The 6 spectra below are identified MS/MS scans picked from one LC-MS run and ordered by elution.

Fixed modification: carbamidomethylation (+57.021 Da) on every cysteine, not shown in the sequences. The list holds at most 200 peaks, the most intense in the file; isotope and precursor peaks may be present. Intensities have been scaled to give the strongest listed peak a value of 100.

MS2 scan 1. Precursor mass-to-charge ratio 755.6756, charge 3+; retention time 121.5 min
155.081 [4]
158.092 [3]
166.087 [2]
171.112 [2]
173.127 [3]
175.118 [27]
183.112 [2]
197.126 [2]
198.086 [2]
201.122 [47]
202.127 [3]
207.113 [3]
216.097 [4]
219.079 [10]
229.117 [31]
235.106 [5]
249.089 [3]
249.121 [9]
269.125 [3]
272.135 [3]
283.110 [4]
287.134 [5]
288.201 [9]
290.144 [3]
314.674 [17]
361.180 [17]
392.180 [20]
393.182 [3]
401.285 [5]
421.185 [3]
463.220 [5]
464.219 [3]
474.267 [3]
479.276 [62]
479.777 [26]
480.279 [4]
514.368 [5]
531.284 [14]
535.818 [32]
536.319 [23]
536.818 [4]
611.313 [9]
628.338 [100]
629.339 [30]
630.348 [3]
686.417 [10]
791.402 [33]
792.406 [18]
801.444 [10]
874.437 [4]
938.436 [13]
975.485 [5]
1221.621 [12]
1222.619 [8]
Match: DLYANTVM[Oxidation]SGGTTM[Oxidation]YPGIADR, probability 0.99
Neutral mass: 2264.005 Da
Fragment ions: 155.081 (internal-PG); 158.092 (y1-NH3); 171.112 (internal-GI); 175.118 (y1); 198.086 (internal-NT-H2O); 201.122 (a2); 202.127 (a2 13C); 207.113 (internal-YA-CO); 216.097 (internal-NT); 229.117 (b2); 235.106 (internal-YA); 249.089 (internal-TM[Oxidation]); 269.125 (internal-ANT-H2O); 272.135 (y2-H2O); 287.134 (internal-ANT); 290.144 (y2); 314.674 (y6++); 361.180 (y3); 392.180 (b3); 393.182 (b3 13C); 463.220 (b4); 464.219 (b4 13C); 474.267 (y4); 531.284 (y5); 611.313 (y6-NH3); 628.338 (y6); 629.339 (y6 13C); 630.348 (y6 13C2); 791.402 (y7); 792.406 (y7 13C); 874.437 (y8-CH4SO); 938.436 (y8); 975.485 (y9-CH4SO)

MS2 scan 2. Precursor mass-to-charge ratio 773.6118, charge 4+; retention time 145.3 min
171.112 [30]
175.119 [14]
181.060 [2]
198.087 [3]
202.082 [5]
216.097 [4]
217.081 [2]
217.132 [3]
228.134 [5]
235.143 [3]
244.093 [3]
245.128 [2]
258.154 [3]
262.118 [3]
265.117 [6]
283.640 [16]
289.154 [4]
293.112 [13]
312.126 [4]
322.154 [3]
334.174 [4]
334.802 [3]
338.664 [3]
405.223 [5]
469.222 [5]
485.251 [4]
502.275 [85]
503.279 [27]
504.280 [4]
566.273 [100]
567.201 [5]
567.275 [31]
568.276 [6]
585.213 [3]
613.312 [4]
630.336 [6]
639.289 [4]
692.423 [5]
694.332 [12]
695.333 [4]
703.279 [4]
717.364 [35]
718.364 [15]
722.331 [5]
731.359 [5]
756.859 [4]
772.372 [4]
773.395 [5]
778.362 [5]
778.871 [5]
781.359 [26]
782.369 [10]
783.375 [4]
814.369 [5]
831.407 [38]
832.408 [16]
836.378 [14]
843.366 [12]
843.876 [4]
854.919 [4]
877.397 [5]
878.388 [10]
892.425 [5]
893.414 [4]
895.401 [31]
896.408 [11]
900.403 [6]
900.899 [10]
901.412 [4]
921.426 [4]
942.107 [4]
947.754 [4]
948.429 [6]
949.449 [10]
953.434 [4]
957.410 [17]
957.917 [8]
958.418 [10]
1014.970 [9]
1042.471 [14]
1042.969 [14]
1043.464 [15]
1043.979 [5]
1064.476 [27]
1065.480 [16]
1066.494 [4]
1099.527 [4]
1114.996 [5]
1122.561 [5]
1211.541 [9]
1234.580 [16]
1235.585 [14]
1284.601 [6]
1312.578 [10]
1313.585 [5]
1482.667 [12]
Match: AVYECLRGGLDFTKDDENINSQPFM[Oxidation]R, probability 0.99
Neutral mass: 3090.418 Da
Fragment ions: 171.112 (b2); 175.119 (y1); 228.134 (internal-GGL); 258.154 (y2-CH4SO); 283.640 (y4++); 322.154 (y2); 334.174 (b3); 405.223 (y3-CH4SO); 469.222 (y3); 502.275 (y4-CH4SO); 503.279 (y4-CH4SO 13C); 504.280 (y4-CH4SO 13C2); 566.273 (y4); 567.275 (y4 13C); 568.276 (y4 13C2); 630.336 (y5-CH4SO); 694.332 (y5); 695.333 (y5 13C); 717.364 (y6-CH4SO); 718.364 (y6-CH4SO 13C); 781.359 (y6); 782.369 (y6 13C); 783.375 (y6 13C2); 831.407 (y7-CH4SO); 832.408 (y7-CH4SO 13C); 877.397 (y7-H2O); 878.388 (y7-NH3); 892.425 (b7); 895.401 (y7); 896.408 (y7 13C); 949.449 (b8); 1042.471 (b18++); 1042.969 (b18++ 13C); 1043.464 (b18++ 13C2); 1234.580 (b11); 1235.585 (b11 13C)

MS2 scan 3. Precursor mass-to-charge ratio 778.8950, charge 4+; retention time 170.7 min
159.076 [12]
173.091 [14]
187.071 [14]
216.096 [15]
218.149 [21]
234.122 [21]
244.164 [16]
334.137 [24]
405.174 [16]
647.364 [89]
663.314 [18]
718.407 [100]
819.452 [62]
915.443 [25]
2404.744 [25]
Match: ADFAKEIGTPIIM[Oxidation]HDYLTGGFTANTTLAK, probability 0.90
Neutral mass: 3111.551 Da
Fragment ions: 159.076 (a2); 173.091 (internal-TA); 187.071 (b2); 216.096 (internal-NT); 218.149 (y2); 334.137 (b3); 405.174 (b4); 647.364 (y6); 718.407 (y7); 819.452 (y8); 915.443 (b9-H2O)

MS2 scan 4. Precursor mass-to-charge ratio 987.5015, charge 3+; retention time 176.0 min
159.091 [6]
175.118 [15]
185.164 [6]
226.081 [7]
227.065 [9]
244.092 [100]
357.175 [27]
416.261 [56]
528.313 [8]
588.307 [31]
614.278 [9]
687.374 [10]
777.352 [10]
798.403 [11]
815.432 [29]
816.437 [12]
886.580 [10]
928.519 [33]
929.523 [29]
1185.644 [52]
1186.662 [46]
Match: DQIEQYEQDVKVSNVGTVLQVGDGIAR, probability 0.90
Neutral mass: 2959.483 Da
Fragment ions: 175.118 (y1); 226.081 (b2-H2O); 227.065 (b2-NH3); 244.092 (b2); 357.175 (b3); 416.261 (y4); 588.307 (y6); 614.278 (b5); 687.374 (y7); 798.403 (y8-NH3); 815.432 (y8); 816.437 (y8 13C); 928.519 (y9); 929.523 (y9 13C); 1185.644 (y12)

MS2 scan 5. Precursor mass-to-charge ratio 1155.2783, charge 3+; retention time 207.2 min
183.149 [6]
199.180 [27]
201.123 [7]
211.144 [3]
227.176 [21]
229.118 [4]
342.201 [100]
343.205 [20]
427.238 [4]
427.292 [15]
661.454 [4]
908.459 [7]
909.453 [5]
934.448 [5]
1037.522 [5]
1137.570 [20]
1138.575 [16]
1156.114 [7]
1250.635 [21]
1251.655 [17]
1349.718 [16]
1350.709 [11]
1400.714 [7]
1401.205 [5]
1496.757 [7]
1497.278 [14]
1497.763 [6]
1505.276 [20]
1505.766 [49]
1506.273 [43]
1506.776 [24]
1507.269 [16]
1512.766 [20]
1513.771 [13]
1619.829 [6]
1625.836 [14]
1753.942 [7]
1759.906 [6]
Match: LIDIPISNCINSEIQKIYVLTQFNSASLNR, probability 0.90
Neutral mass: 3462.813 Da
Fragment ions: 183.149 (internal-IP-CO); 199.180 (a2); 201.123 (internal-IS); 211.144 (internal-IP); 227.176 (b2); 229.118 (internal-ID); 342.201 (b3); 343.205 (b3 13C); 908.459 (y8); 1137.570 (y10); 1138.575 (y10 13C); 1250.635 (y11); 1349.718 (y12); 1400.714 (b24-NH3++); 1401.205 (b24-NH3++ 13C); 1496.757 (y26-NH3++); 1505.276 (y26++); 1505.766 (y26++ 13C); 1506.273 (y26++ 13C2); 1506.776 (y26++ 13C3); 1512.766 (y13); 1513.771 (y13 13C); 1625.836 (y14); 1753.942 (y15)

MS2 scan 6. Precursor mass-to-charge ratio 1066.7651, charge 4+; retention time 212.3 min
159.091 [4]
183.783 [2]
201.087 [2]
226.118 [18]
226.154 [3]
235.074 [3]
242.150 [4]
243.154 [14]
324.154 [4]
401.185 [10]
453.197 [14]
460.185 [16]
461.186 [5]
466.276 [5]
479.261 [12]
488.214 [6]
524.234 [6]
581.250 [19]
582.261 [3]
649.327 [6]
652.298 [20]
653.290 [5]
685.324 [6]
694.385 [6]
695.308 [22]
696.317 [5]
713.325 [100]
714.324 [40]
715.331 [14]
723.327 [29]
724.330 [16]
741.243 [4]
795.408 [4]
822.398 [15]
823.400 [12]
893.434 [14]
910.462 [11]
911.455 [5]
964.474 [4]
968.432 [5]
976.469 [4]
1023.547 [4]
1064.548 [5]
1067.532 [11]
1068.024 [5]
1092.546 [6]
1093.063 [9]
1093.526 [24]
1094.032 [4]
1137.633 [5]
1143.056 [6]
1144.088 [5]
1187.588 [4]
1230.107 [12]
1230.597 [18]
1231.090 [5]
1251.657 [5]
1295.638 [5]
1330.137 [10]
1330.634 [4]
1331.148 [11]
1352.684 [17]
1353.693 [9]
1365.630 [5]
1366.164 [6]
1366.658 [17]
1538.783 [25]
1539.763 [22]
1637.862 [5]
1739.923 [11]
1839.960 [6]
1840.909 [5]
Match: M[Oxidation]SPQPGVPPEEAGAAVAAESSTGTWTTVWTDLLTDLDRYK, probability 0.90
Neutral mass: 4263.031 Da
Fragment ions: 159.091 (W immonium); 201.087 (internal-EA); 226.118 (internal-PQ); 235.074 (b2); 242.150 (internal-AAV); 324.154 (internal-PPE); 453.197 (internal-PPEE); 460.185 (b4); 461.186 (b4 13C); 466.276 (y3); 479.261 (internal-PQPGV); 524.234 (internal-PPEEA); 649.327 (b7-CH4SO); 694.385 (y5); 695.308 (b7-H2O); 696.317 (b7-H2O 13C); 713.325 (b7); 714.324 (b7 13C); 715.331 (b7 13C2); 893.434 (y7-NH3); 910.462 (y7); 1023.547 (y8); 1092.546 (y18++); 1230.107 (y21++); 1251.657 (y10); 1330.137 (y23++); 1330.634 (y23++ 13C); 1538.783 (y12); 1637.862 (y13); 1839.960 (y15)

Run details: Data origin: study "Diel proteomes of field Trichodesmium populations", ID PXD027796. Experimental condition: organism: Trichodesmium; material: colonies of mixed morphology; setting: open ocean surface, subtropical Atlantic; extract: SDS protein extract, tryptic digest. The peptides come from proteins digested with trypsin. MS instrument: Q Exactive HF.